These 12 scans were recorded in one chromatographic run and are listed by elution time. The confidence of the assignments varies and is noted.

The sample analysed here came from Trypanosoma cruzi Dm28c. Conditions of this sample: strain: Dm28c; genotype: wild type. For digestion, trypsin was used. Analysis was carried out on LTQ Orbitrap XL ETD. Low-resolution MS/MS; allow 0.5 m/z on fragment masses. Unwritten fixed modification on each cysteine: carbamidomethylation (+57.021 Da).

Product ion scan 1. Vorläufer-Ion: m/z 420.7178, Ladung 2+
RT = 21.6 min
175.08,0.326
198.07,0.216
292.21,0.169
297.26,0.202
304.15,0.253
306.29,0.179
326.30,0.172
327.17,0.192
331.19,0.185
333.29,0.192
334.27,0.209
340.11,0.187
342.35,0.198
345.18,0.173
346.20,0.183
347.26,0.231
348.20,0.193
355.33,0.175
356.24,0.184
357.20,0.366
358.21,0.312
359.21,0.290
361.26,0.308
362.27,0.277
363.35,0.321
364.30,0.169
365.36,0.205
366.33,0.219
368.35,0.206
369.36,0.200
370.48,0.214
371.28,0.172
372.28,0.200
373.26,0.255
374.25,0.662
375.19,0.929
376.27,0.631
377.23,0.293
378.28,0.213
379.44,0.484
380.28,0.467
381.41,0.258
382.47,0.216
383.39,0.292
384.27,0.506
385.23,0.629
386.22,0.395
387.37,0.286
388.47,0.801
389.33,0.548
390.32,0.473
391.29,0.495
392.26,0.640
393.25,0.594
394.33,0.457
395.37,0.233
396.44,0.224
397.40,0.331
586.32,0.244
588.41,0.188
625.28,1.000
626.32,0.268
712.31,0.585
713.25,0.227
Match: KSPFM(+15.99)SK (likely)
Observed mass: 839.421 Da
Fragment matches: 625.28 (y5), 712.31 (y6), 198.07 (b2-H2O), 626.32 (y5 isotope), 713.25 (y6 isotope)

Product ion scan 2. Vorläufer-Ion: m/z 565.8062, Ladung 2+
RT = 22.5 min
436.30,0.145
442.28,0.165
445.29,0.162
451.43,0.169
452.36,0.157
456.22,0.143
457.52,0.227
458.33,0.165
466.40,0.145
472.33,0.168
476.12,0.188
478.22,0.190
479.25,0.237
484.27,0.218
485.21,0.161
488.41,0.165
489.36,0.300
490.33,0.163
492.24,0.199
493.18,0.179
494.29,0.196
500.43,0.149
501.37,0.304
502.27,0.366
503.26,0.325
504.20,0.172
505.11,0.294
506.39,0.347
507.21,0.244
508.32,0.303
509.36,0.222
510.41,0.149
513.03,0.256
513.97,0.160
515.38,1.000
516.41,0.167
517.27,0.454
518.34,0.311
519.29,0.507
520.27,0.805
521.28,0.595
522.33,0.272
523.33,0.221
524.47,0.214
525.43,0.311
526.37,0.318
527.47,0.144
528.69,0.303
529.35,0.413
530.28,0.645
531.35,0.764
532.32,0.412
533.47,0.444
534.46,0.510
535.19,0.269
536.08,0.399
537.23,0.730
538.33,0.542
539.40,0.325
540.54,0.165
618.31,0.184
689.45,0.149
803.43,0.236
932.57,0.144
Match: TPENAETLKK (very likely)
Observed mass: 1129.598 Da
Fragment matches: 489.36 (y4), 618.31 (y5), 689.45 (y6), 803.43 (y7), 932.57 (y8), 515.38 (y9²⁺), 442.28 (b4), 472.33 (y4-NH3)

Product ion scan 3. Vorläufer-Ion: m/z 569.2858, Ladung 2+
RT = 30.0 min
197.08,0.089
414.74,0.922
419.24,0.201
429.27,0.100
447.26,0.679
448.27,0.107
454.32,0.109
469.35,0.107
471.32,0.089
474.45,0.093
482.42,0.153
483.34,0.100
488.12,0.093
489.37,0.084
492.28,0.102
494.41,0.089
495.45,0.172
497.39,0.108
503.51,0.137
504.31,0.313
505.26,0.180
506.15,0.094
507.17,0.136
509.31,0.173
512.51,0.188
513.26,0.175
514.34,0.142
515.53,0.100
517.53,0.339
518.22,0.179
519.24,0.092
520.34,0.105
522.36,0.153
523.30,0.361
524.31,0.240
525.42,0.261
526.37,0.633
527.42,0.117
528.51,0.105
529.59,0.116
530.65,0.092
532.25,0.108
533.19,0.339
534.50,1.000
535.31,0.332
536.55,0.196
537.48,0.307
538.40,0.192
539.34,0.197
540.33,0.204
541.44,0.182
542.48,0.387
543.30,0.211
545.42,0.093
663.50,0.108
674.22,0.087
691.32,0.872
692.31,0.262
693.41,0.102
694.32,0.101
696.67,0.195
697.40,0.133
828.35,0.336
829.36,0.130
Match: unknown
Observed mass: 1136.557 Da

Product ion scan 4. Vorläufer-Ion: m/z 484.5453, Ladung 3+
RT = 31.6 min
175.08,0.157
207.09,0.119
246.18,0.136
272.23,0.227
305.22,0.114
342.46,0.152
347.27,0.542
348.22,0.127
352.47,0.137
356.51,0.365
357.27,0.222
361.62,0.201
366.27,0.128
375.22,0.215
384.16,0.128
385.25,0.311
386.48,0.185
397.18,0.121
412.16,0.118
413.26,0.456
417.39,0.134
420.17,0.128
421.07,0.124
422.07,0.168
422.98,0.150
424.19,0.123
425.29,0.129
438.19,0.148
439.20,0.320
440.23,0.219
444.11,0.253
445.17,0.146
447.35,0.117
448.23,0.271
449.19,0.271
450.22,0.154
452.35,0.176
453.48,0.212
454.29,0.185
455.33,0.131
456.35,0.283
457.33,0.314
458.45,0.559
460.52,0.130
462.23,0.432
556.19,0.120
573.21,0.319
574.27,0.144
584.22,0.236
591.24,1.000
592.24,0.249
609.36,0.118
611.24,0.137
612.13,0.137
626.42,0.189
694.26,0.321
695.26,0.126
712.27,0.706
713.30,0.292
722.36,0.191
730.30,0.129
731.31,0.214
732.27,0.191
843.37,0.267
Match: ESQHFTMEDTAR (near certain)
Observed mass: 1450.614 Da
Fragment matches: 175.08 (y1), 246.18 (y2), 347.27 (y3), 462.23 (y4), 591.24 (y5), 722.36 (y6), 361.62 (y6²⁺), 412.16 (y7²⁺), 730.30 (b6), 611.24 (b5-H2O), 592.24 (y5 isotope)

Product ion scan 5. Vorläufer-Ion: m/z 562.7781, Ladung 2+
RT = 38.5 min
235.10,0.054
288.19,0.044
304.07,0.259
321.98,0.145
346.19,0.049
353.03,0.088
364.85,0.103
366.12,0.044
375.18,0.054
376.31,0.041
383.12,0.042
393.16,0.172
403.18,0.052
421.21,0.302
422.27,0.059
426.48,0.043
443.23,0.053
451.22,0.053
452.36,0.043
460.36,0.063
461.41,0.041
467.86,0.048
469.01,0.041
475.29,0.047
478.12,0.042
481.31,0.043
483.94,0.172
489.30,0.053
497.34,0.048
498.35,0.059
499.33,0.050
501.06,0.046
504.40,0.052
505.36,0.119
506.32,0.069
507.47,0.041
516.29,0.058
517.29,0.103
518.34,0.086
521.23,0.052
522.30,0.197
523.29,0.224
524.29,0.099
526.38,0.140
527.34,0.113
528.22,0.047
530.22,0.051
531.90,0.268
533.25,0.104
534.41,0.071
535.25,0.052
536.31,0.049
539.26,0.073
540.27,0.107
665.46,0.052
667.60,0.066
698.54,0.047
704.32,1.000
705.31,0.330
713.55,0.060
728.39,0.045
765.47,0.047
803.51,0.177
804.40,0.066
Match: GTYVFPNGNR (very likely)
Observed mass: 1123.542 Da
Fragment matches: 346.19 (y3), 460.36 (y4), 704.32 (y6), 353.03 (y6²⁺), 803.51 (y7), 483.94 (y8²⁺), 321.98 (b3), 421.21 (b4), 665.46 (b6), 443.23 (y4-NH3), 304.07 (b3-H2O), 403.18 (b4-H2O), 393.16 (a4), 540.27 (y5-NH3 or a5), 422.27 (b4 isotope), 705.31 (y6 isotope), 804.40 (y7 isotope)

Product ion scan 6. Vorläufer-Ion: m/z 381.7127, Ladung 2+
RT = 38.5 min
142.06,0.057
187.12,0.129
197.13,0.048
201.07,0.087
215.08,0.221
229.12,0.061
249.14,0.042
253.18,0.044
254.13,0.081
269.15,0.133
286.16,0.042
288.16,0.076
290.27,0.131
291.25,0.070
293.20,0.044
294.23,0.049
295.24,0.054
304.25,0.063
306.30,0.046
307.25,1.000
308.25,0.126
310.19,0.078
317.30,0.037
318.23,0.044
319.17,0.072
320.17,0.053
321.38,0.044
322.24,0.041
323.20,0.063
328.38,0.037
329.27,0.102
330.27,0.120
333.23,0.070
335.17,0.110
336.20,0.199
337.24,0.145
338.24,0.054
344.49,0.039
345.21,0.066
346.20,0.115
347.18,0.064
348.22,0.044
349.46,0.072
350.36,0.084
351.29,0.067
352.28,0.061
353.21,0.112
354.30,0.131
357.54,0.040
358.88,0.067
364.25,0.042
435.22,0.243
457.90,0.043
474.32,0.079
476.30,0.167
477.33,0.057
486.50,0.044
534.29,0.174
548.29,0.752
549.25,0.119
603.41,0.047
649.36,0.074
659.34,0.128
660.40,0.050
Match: unknown
Observed mass: 761.411 Da

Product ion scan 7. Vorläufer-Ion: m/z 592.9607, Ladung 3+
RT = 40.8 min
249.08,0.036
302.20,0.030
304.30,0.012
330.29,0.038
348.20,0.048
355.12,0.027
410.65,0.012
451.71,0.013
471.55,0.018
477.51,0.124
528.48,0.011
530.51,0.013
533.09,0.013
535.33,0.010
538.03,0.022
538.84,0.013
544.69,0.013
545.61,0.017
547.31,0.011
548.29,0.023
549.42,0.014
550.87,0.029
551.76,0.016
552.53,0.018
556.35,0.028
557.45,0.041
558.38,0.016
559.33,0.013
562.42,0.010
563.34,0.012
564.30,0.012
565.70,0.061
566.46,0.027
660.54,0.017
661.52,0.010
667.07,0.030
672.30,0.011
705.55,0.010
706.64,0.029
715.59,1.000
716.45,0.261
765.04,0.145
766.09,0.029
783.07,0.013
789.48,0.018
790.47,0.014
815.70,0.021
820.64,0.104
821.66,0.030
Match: M(+15.99)TVPTEAEIEDEKLR (near certain)
Observed mass: 1775.860 Da
Fragment matches: 667.07 (y11²⁺), 715.59 (y12²⁺), 477.51 (y12³⁺), 765.04 (y13²⁺), 815.70 (y14²⁺), 249.08 (b2), 348.20 (b3)

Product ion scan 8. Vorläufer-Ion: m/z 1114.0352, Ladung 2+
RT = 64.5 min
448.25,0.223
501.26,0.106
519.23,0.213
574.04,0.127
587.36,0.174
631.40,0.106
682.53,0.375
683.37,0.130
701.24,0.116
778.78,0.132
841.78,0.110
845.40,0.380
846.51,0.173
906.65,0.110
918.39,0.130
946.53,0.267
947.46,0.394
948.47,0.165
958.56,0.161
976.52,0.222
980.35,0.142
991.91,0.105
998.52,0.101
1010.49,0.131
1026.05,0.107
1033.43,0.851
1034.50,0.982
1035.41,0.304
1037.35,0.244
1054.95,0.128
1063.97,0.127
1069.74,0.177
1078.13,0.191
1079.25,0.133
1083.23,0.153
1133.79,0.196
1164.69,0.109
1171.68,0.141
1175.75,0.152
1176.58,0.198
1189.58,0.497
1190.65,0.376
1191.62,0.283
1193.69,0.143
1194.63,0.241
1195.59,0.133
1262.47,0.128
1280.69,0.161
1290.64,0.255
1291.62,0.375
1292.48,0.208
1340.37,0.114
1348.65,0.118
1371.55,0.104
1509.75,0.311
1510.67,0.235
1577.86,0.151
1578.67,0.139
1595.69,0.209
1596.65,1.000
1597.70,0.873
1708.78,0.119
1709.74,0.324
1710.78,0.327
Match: none found
Observed mass: 2226.056 Da

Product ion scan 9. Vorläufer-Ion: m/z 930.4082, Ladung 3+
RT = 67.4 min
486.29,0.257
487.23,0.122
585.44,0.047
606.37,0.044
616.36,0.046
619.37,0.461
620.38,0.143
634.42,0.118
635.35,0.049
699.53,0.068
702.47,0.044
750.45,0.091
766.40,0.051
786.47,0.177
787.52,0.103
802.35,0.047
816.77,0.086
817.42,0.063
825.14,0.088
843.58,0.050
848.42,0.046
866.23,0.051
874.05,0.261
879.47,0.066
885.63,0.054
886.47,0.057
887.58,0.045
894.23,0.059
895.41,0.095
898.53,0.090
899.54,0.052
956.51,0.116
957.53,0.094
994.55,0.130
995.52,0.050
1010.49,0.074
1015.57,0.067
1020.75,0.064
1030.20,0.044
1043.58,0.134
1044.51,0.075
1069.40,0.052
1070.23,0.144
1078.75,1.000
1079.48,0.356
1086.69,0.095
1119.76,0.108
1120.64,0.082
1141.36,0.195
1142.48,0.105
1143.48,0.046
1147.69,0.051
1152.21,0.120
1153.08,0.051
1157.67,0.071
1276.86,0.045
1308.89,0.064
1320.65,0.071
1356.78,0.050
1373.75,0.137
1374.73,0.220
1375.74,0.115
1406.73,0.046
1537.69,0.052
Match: EIDEFPAQLNYDNVM(+15.99)DEMPFAER (likely); else EIDEFPAQLNYDNVMDEM(+15.99)PFAER (long shot)
Positional isomers that this scan does not fully resolve.
Observed mass: 2788.203 Da
Fragment matches, taking the likeliest candidate: 619.37 (y5), 750.45 (y6), 879.47 (y7), 816.77 (y13²⁺), 874.05 (y14²⁺), 1030.20 (y17²⁺), 1078.75 (y18²⁺), 1152.21 (y19²⁺), 634.42 (b5), 802.35 (b7), 1043.58 (b9), 1157.67 (b10), 1320.65 (b11), 825.14 (b14²⁺), 898.53 (b15²⁺), 616.36 (b5-H2O), 766.40 (b13-H2O²⁺), 606.37 (a5), 1015.57 (a9), 994.55 (y8 or y16²⁺), 620.38 (y5 isotope), 635.35 (b5 isotope), 1044.51 (b9 isotope)

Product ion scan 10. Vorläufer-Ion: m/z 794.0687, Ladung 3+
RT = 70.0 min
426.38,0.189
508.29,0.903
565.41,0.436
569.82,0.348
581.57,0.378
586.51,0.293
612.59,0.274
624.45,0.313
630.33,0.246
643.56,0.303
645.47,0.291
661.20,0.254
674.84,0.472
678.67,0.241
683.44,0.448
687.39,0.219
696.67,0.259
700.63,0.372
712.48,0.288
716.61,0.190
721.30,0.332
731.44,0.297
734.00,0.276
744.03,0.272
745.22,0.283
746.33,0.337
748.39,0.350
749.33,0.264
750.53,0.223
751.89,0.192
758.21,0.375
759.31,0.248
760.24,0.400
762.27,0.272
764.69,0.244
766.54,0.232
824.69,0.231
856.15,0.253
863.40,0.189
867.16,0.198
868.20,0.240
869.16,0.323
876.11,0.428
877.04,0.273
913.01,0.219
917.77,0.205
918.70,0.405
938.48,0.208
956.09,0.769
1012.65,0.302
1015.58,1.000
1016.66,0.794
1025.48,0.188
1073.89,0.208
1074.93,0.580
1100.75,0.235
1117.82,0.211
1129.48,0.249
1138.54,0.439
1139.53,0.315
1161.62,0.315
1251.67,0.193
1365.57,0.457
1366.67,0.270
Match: DYEFHVAYLLNPDSAVQALSK (very likely)
Observed mass: 2379.184 Da
Fragment matches: 645.47 (y6), 716.61 (y7), 918.70 (y9), 1015.58 (y10), 508.29 (y10²⁺), 1129.48 (y11), 565.41 (y11²⁺), 678.67 (y13²⁺), 760.24 (y14²⁺), 1025.48 (b8), 1138.54 (b9), 569.82 (b9²⁺), 1251.67 (b10), 1365.57 (b11), 683.44 (b11²⁺), 1117.82 (b20²⁺), 1016.66 (y10 isotope), 1139.53 (b9 isotope), 1366.67 (b11 isotope)

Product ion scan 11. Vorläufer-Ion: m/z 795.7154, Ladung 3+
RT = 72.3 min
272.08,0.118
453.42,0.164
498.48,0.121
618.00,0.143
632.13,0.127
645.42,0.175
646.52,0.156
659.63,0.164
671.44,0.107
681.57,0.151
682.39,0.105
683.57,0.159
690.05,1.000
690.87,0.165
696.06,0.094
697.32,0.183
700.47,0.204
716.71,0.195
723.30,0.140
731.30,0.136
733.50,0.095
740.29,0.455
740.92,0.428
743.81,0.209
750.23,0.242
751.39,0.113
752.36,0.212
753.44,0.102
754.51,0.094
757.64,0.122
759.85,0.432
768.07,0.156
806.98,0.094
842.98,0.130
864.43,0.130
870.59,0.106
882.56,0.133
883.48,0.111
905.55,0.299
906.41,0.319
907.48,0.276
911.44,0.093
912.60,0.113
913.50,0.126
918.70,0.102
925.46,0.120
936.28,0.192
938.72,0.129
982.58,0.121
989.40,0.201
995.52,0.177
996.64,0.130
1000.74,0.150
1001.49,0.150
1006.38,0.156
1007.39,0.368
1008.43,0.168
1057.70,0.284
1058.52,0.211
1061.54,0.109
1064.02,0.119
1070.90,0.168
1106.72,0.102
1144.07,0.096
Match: DVGM(+15.99)LCTLTPECSPYFLLPR (very likely)
Observed mass: 2384.124 Da
Fragment matches: 498.48 (y4), 645.42 (y5), 905.55 (y7), 690.05 (y11²⁺), 740.29 (y12²⁺), 906.41 (b8), 1007.39 (b9), 697.32 (b12²⁺), 989.40 (b9-H2O), 272.08 (b3 or y2), 1057.70 (y17²⁺ or b18²⁺), 1008.43 (b9 isotope)

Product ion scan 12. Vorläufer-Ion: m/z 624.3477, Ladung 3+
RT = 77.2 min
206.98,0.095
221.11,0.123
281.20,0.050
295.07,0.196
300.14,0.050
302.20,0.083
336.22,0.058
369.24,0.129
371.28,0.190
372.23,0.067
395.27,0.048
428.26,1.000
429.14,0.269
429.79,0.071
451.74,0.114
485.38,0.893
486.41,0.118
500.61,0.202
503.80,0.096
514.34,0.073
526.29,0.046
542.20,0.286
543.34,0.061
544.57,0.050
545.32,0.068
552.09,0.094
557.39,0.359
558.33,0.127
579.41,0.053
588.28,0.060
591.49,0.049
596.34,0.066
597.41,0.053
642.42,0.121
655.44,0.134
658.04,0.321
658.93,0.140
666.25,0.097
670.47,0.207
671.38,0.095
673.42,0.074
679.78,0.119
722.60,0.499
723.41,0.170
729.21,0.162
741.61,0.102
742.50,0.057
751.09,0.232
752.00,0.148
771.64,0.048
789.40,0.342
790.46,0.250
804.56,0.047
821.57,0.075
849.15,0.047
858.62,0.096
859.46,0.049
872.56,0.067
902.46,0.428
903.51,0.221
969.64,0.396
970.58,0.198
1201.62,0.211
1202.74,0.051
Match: VMAIVQFLPMALEGPVR (near certain)
Observed mass: 1870.021 Da
Fragment matches: 371.28 (y3), 428.26 (y4), 557.39 (y5), 670.47 (y6), 741.61 (y7), 872.56 (y8), 969.64 (y9), 485.38 (y9²⁺), 542.20 (y10²⁺), 679.78 (y12²⁺), 729.21 (y13²⁺), 302.20 (b3), 514.34 (b5), 642.42 (b6), 789.40 (b7), 902.46 (b8), 451.74 (b8²⁺), 500.61 (b9²⁺), 1201.62 (b11), 658.04 (b12²⁺), 722.60 (b13²⁺), 751.09 (b14²⁺), 849.15 (b16²⁺), 372.23 (y3 isotope), 429.14 (y4 isotope), 558.33 (y5 isotope), 671.38 (y6 isotope), 742.50 (y7 isotope), 903.51 (b8 isotope), 970.58 (y9 isotope), 1202.74 (b11 isotope)